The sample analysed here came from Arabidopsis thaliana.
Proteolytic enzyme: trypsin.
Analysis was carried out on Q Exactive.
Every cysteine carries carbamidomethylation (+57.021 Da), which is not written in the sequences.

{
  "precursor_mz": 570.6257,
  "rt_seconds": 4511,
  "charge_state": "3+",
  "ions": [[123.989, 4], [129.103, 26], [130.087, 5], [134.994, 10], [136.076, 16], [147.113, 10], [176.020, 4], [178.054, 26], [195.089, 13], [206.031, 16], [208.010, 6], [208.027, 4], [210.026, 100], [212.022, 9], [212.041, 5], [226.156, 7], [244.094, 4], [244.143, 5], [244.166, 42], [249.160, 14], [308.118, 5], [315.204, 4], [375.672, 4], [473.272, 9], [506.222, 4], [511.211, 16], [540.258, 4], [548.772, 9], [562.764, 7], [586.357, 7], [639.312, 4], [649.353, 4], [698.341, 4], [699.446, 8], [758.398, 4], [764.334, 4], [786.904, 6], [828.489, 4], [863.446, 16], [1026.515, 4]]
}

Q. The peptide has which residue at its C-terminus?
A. Residue: lysine (K).

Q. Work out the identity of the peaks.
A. 147.113 -> y1, 244.166 -> y2, 315.204 -> y3, 473.272 -> y5, 586.357 -> y6, 699.446 -> y7, 828.489 -> y8, 758.398 -> y15 2+, 786.904 -> y16 2+, 195.089 -> b2, 511.211 -> b6, 639.312 -> b7, 506.222 -> b10 2+, 562.764 -> b11 2+, 698.341 -> b14 2+, 129.103 -> y1-H2O, 130.087 -> y1-NH3, 226.156 -> y2-H2O, 308.118 -> b3-H2O, 375.672 -> b8-H2O 2+

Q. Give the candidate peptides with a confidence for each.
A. HGMGGAKENELLSAAPK
Conf.: 99%

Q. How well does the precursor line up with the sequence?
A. Theoretical m/z = 570.6262, thus error = -0.8 ppm.